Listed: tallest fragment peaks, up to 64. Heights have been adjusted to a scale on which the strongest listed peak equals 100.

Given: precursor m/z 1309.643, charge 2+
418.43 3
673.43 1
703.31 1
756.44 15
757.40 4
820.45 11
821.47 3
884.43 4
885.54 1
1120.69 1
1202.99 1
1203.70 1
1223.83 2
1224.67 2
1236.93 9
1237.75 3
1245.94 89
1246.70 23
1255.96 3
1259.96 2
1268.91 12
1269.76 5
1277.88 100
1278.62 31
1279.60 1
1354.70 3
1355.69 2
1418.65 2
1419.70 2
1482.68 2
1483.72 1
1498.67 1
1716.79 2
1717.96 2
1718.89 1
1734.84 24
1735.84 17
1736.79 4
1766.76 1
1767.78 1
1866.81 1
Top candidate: [iTRAQ8plex]-IPSAVGYQP[Oxidation]TLATDM[Dioxidation]GTMQER [35%]
What each peak is:
  1734.84 b14
  1735.84 b14 13C
  884.43 y7
  418.43 b1
  1120.69 b8
  673.43 b4
  885.54 y7 13C

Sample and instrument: The biological material was derived from Rattus rattus. Recorded for this sample: material: INS-1E insulinoma cells; strain: INS-1E. Digestion protease: trypsin. Recorded with CID fragmentation (instrument: LTQ Orbitrap Velos). MS2 resolution: low (0.5 m/z tolerance).